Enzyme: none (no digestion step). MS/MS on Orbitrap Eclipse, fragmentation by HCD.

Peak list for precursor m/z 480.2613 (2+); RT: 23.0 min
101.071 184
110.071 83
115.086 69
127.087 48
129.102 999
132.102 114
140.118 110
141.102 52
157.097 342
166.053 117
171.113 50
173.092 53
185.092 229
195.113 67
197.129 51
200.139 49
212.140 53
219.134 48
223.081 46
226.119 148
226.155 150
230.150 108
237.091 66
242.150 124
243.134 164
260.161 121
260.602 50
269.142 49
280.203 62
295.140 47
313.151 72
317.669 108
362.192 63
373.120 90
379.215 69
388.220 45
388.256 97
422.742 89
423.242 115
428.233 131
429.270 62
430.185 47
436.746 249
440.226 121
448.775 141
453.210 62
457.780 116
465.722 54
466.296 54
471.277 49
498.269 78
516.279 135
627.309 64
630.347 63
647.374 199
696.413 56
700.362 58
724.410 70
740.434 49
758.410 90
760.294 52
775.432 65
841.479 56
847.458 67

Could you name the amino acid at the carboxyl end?
L/I (leucine or isoleucine).

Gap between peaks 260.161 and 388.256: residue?
The gap is 128.095, which matches lysine (K), residue mass 128.095.

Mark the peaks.
132.10 [y(1) +L]; 260.16 [y(2) +Q]; 388.26 [y(3) +K]; 647.37 [y(6) +SAT]; 775.43 [y(7) +Q]; 388.22 [y(7)++]; 436.75 [y(8)++ +P]; 185.09 [b(2) +SP]; 313.15 [b(3) +Q]; 700.36 [b(7)]; 242.15 [y(2)-H2O]; 243.13 [y(2)-NH3]; 630.35 [y(6)-NH3]; 758.41 [y(7)-NH3]; 379.22 [y(7)-H2O++]; 428.23 [y(8)-NH3++]; 295.14 [b(3)-H2O]; 453.21 [b(5)-H2O]; 157.10 [a(2)]; 101.07 [Imm-Q]

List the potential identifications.
SPQSATKQL
Conf.: 99%
Close rivals: none

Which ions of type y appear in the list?
y1, y2, y3, y6, y7 and y8.

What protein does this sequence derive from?
Zinc finger protein 318 (ZNF318, Q5VUA4), residues 1043 to 1051.

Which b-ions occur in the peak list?
b2, b3 and b7.

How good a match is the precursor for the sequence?
Expected m/z 480.2615; deviation -0.3 ppm.